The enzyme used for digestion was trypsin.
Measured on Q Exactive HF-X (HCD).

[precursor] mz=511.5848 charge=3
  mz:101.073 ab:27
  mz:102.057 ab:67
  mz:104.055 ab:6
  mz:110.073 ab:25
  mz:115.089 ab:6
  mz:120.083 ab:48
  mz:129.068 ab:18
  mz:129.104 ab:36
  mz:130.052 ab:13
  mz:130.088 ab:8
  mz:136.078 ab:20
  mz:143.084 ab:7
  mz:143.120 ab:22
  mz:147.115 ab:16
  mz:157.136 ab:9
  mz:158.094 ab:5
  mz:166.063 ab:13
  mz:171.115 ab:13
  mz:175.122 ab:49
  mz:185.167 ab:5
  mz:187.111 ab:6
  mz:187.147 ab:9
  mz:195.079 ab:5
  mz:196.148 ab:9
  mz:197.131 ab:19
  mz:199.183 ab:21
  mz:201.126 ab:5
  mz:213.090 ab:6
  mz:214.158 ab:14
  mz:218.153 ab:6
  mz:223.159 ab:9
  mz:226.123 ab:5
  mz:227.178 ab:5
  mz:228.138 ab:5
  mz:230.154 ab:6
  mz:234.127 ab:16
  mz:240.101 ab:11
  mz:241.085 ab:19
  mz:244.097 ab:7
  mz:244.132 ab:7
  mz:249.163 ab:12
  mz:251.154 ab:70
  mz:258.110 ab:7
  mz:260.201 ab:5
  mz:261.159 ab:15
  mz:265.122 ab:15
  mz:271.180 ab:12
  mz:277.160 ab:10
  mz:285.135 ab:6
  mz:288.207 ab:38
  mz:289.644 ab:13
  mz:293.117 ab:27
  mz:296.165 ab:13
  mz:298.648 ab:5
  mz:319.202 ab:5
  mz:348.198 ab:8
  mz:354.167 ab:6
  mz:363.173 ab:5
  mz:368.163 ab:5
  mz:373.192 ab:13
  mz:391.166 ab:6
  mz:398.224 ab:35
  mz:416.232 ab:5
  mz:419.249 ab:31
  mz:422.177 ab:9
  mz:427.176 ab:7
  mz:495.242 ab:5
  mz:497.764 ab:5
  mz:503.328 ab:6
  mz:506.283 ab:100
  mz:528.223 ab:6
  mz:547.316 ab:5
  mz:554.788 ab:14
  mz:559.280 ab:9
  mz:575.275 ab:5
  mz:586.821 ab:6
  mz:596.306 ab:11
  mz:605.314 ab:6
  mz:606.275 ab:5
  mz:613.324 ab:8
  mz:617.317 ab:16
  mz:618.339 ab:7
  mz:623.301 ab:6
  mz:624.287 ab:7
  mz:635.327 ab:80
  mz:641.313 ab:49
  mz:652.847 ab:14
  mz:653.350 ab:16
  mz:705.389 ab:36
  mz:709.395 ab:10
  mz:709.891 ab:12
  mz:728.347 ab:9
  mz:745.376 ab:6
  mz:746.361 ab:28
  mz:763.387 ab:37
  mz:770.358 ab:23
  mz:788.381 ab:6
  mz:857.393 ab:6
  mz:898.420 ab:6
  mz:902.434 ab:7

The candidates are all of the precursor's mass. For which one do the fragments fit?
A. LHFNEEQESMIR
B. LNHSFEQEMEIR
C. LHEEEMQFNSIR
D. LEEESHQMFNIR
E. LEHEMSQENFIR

Selected: A, LHFNEEQESMIR. Matching the b and y ions to the spectrum gives 11 for A, 4 for B, 3 for C, 2 for D and 2 for E.

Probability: 0.99
Peak identities: y1 175.122 | y2 288.207 | y3 419.249 | y4 506.283 | y5 635.327 | y6 763.387 | b2 251.154 | b3 398.224 | b5 641.313 | b6 770.358 | b7 898.420 | y1-NH3 158.094 | y2-NH3 271.180 | y5-H2O 617.317 | y6-H2O 745.376 | y6-NH3 746.361 | y6-H2O++ 373.192 | b4-NH3 495.242 | b5-H2O 623.301 | b5-NH3 624.287 | a2 223.159 | internal EQ-H2O 240.101 | internal NE 244.097 | internal EQ 258.110 | internal FNE 391.166 | imm. Q 101.073 | imm. E 102.057 | imm. M 104.055 | imm. H 110.073 | imm. F 120.083